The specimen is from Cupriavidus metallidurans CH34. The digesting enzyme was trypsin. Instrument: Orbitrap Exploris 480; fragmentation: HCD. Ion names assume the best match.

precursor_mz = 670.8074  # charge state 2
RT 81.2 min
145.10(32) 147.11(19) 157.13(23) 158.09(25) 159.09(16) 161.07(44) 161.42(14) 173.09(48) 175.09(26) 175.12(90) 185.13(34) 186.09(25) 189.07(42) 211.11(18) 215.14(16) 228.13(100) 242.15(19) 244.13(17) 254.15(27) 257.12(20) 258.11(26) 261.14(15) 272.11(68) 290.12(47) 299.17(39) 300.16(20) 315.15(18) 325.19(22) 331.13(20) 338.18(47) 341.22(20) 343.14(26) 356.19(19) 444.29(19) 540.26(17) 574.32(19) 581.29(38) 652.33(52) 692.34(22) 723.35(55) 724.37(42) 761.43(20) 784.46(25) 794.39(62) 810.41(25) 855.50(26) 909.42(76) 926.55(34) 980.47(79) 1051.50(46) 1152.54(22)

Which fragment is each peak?
y1 = 175.12 | y5 = 581.29 | y6 = 652.33 | y7 = 723.35 | y8 = 794.39 | y9 = 909.42 | y10 = 980.47 | y11 = 1051.50 | y12 = 1152.54 | b2 = 189.07 | b3 = 290.12 | y1-NH3 = 158.09 | b3-H2O = 272.11 | b4-H2O = 343.14 | a2 = 161.07 | int(TA-CO) = 145.10 | int(TA) = 173.09 | int(TAA) = 244.13 | int(AAD) = 258.11

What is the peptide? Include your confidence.
* GMTAADAAAFMAGR, very high, 99%

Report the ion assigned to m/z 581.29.
Peak m/z 581.29 -> y5: the last 5 residues (FMAGR), charge 1+.

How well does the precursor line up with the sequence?
The mass error is -0.8 ppm, as the calculated m/z is 670.8079.

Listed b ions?
b2 and b3.